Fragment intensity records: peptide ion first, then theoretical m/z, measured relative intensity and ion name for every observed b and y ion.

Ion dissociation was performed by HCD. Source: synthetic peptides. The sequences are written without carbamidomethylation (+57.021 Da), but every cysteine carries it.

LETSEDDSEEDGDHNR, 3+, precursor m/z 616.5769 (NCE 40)
175.119;0.21 (y1)
213.614;0.05 (y3++)
243.134;0.66 (b2)
289.162;0.30 (y2)
299.638;0.10 (y5++)
344.182;0.06 (b3)
357.152;0.05 (y6++)
421.673;0.05 (y7++)
426.221;1.00 (y3)
486.194;0.03 (y8++)
529.710;0.15 (y9++)
541.248;0.09 (y4)
587.224;0.08 (y10++)
598.269;0.81 (y5)
644.737;0.12 (y11++)
709.259;0.05 (y12++)
713.296;0.55 (y6)
752.775;0.10 (y13++)
803.298;0.04 (y14++)
842.339;0.53 (y7)
971.381;0.28 (y8)
1058.413;0.37 (y9)
1173.440;0.18 (y10)
1288.467;0.26 (y11)
1417.510;0.06 (y12)
1504.542;0.03 (y13)

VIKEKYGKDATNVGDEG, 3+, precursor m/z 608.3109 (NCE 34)
205.082;0.42 (y2)
213.160;0.69 (b2)
320.109;0.14 (y3)
341.255;0.13 (b3)
377.130;0.10 (y4)
470.297;0.43 (b4)
473.790;0.03 (b8++)
476.199;0.07 (y5)
531.303;0.15 (b9++)
566.822;0.07 (b10++)
598.392;0.11 (b5)
617.346;0.27 (b11++)
674.367;1.00 (b12++)
677.318;0.03 (y13++)
723.901;0.20 (b13++)
752.412;0.13 (b14++)
761.456;0.12 (b6)
805.886;0.11 (y15++)
809.925;0.50 (b15++)
818.477;0.05 (b7)
874.447;0.03 (b16++)
946.572;0.03 (b8)
1061.599;0.05 (b9)
1233.684;0.05 (b11)
1347.727;0.03 (b12)

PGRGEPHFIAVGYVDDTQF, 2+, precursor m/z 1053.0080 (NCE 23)
294.145;0.13 (y2)
311.183;0.08 (b3)
395.193;0.17 (y3)
497.247;0.72 (b5)
510.219;0.07 (y4)
531.778;0.05 (b10++)
581.312;0.03 (b11++)
594.299;0.03 (b6)
609.823;0.07 (b12++)
625.246;0.09 (y5)
691.354;0.10 (b13++)
724.315;0.12 (y6)
731.358;0.19 (b7)
740.888;0.17 (b14++)
798.402;0.44 (b15++)
855.915;0.67 (b16++)
878.427;0.27 (b8)
887.378;0.06 (y7)
897.920;0.09 (y16++)
906.439;0.32 (b17++)
944.400;0.36 (y8)
970.469;1.00 (b18++)
991.511;0.55 (b9)
1043.468;0.18 (y9)
1062.548;0.32 (b10)
1114.505;0.25 (y10)
1161.616;0.61 (b11)
1218.638;0.05 (b12)
1227.589;0.07 (y11)
1374.658;0.05 (y12)
1381.701;0.09 (b13)
1480.770;0.07 (b14)
1595.797;0.03 (b15)
1608.769;0.14 (y14)
1710.823;0.06 (b16)

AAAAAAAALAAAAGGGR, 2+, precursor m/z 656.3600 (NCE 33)
143.081;0.21 (b2)
175.119;0.32 (y1)
214.119;0.65 (b3)
232.140;0.05 (y2)
285.156;0.74 (b4)
289.162;0.04 (y3)
346.183;0.19 (y4)
356.193;0.65 (b5)
417.220;0.19 (y5)
427.230;0.63 (b6)
488.258;0.32 (y6)
498.267;0.48 (b7)
559.295;0.64 (y7)
569.304;0.27 (b8)
630.332;0.93 (y8)
682.388;0.18 (b9)
743.416;0.59 (y9)
753.425;0.08 (b10)
814.453;0.80 (y10)
885.490;1.00 (y11)
956.527;0.67 (y12)
1027.564;0.42 (y13)

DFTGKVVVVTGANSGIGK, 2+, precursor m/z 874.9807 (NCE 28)
147.113;0.04 (y1)
204.134;0.26 (y2)
263.103;0.13 (b2)
317.218;0.06 (y3)
364.150;0.13 (b3)
374.240;0.08 (y4)
421.172;0.10 (b4)
461.272;0.11 (y5)
549.267;0.24 (b5)
575.315;0.11 (y6)
587.827;0.01 (b12++)
644.848;0.01 (b13++)
646.352;0.08 (y7)
648.335;0.81 (b6)
664.898;0.11 (y14++)
688.364;0.01 (b14++)
693.409;0.16 (y15++)
703.373;0.40 (y8)
716.875;0.02 (b15++)
743.933;0.21 (y16++)
747.404;0.57 (b7)
804.421;0.65 (y9)
817.467;0.27 (y17++)
846.472;0.41 (b8)
903.489;0.81 (y10)
945.540;0.27 (b9)
1002.558;0.87 (y11)
1046.588;0.13 (b10)
1101.626;1.00 (y12)
1103.609;0.04 (b11)
1174.647;0.06 (b12)
1200.695;0.67 (y13)
1288.690;0.04 (b13)
1328.790;0.03 (y14)
1385.811;0.06 (y15)
1432.743;0.03 (b15)
1486.859;0.01 (y16)
1545.827;0.05 (b16)

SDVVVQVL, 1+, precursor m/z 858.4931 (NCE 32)
132.102;0.07 (y1)
203.066;0.05 (b2)
231.170;0.03 (y2)
302.135;1.00 (b3)
359.229;0.03 (y3)
401.203;0.71 (b4)
458.297;0.01 (y4)
500.271;0.20 (b5)
628.330;0.08 (b6)
727.398;0.03 (b7)

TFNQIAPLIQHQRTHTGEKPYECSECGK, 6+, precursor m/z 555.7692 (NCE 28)
147.113;0.13 (y1)
204.134;0.11 (y2)
249.123;0.21 (b2)
363.166;0.20 (b3)
364.165;0.22 (y3)
491.225;1.00 (b4)
493.208;0.13 (y4)
565.218;0.26 (y9++)
580.240;0.07 (y5)
604.309;0.49 (b5)
629.266;0.06 (y10++)
646.953;0.08 (y16+++)
648.678;0.20 (b17+++)
675.346;0.07 (b6)
689.639;0.10 (y17+++)
734.391;0.05 (b19+++)
735.325;0.33 (y18+++)
740.270;0.14 (y6)
772.821;0.08 (y13++)
778.011;0.28 (y19+++)
815.706;0.36 (y20+++)
853.401;0.27 (y21+++)
869.313;0.12 (y7)
1129.429;0.23 (y9)

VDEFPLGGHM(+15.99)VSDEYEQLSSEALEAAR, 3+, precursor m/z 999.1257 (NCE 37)
175.119;0.28 (y1)
215.103;0.55 (b2)
246.156;0.08 (y2)
317.193;0.29 (y3)
344.145;0.46 (b3)
446.236;0.17 (y4)
491.214;0.07 (b4)
559.320;0.17 (y5)
588.266;0.04 (b5)
630.357;0.41 (y6)
759.400;0.19 (y7)
765.332;0.02 (b14++)
846.432;0.45 (y8)
933.464;1.00 (y9)
952.452;0.06 (b9)
1046.548;0.38 (y10)
1099.488;0.04 (b10)
1174.606;0.16 (y11)
1198.556;0.03 (b11)
1204.555;0.02 (y22++)
1303.649;0.10 (y12)
1400.615;0.02 (b13)
1466.712;0.06 (y13)
1529.658;0.03 (b14)
1595.755;0.02 (y14)
1692.721;0.02 (b15)
1710.782;0.02 (y15)
1797.814;0.02 (y16)
1896.882;0.01 (y17)

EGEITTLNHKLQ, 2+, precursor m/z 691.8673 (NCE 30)
147.076;0.42 (y1)
187.071;0.15 (b2)
260.160;0.25 (y2)
316.114;1.00 (b3)
376.724;0.01 (y6++)
388.255;0.27 (y3)
427.248;0.06 (y7++)
429.198;0.12 (b4)
477.772;0.22 (y8++)
525.314;0.27 (y4)
530.246;0.05 (b5)
534.314;0.29 (y9++)
562.291;0.03 (b10++)
598.835;0.10 (y10++)
618.833;0.23 (b11++)
627.346;0.17 (y11++)
631.293;0.03 (b6)
639.357;0.33 (y5)
744.377;0.01 (b7)
752.441;0.20 (y6)
853.489;0.40 (y7)
858.420;0.01 (b8)
954.537;0.64 (y8)
995.479;0.04 (b9)
1067.621;0.12 (y9)
1123.574;0.08 (b10)
1196.663;0.01 (y10)
1236.658;0.06 (b11)
1253.685;0.01 (y11)

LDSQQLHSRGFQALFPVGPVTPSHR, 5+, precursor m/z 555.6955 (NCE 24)
175.119;0.07 (y1)
229.118;0.18 (b2)
248.635;0.31 (y4++)
299.159;0.09 (y5++)
349.530;0.15 (y10+++)
397.219;0.39 (y7++)
398.552;0.07 (y11+++)
399.210;0.04 (y3)
425.730;0.53 (y8++)
475.264;0.07 (y9++)
490.248;0.18 (b13+++)
496.263;0.97 (y4)
523.791;0.73 (y10++)
527.943;0.11 (b14+++)
576.965;0.11 (b15+++)
597.310;0.70 (y5)
597.325;0.70 (y11++)
609.316;0.05 (b16+++)
635.320;0.05 (b11++)
642.339;0.11 (b17+++)
661.346;0.07 (b18+++)
685.352;0.08 (b6)
696.379;0.17 (y6)
697.373;0.06 (y19+++)
699.350;0.13 (b12++)
734.868;0.91 (b13++)
791.410;1.00 (b14++)
793.432;0.20 (y7)
849.451;0.09 (y23+++)
850.453;0.30 (y8)
864.944;0.83 (b15++)
991.516;0.10 (b18++)

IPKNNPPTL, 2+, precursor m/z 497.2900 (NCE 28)
132.102;0.06 (y1)
211.144;0.03 (b2)
233.150;0.04 (y2)
330.202;0.11 (y3)
332.692;0.05 (b6++)
339.239;0.01 (b3)
381.219;0.05 (b7++)
427.255;0.30 (y4)
431.743;0.26 (b8++)
440.748;1.00 (y8++)
453.282;0.01 (b4)
541.298;0.01 (y5)
567.325;0.15 (b5)
655.341;0.01 (y6)
664.378;0.09 (b6)
783.436;0.13 (y7)
862.478;0.08 (b8)
880.489;0.46 (y8)

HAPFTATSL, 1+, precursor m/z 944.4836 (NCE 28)
209.103;0.26 (b2)
453.224;0.12 (b4)
492.266;0.06 (y5)
554.272;0.07 (b5)
625.309;0.17 (b6)
726.357;0.13 (b7)
736.388;1.00 (y7)
807.425;0.13 (y8)
813.389;0.11 (b8)

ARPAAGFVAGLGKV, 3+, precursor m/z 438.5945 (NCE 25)
118.086;0.03 (y1)
208.647;0.01 (y4++)
234.140;0.01 (b5++)
237.158;0.01 (y5++)
246.181;0.05 (y2)
262.651;0.03 (b6++)
272.676;0.09 (y6++)
303.203;0.17 (y3)
336.185;0.16 (b7++)
385.719;0.22 (b8++)
395.745;0.01 (y8++)
396.235;0.01 (b4)
416.287;0.10 (y4)
421.238;0.08 (b9++)
449.748;0.02 (b10++)
467.272;0.04 (b5)
473.308;0.56 (y5)
506.290;0.01 (b11++)
524.294;0.37 (b6)
544.345;0.73 (y6)
598.849;0.01 (b13++)
643.414;0.12 (y7)
671.362;1.00 (b7)
770.431;0.23 (b8)
790.482;0.01 (y8)
841.468;0.01 (b9)
847.504;0.01 (y9)
898.489;0.04 (b10)
1011.573;0.01 (b11)
1068.595;0.01 (b12)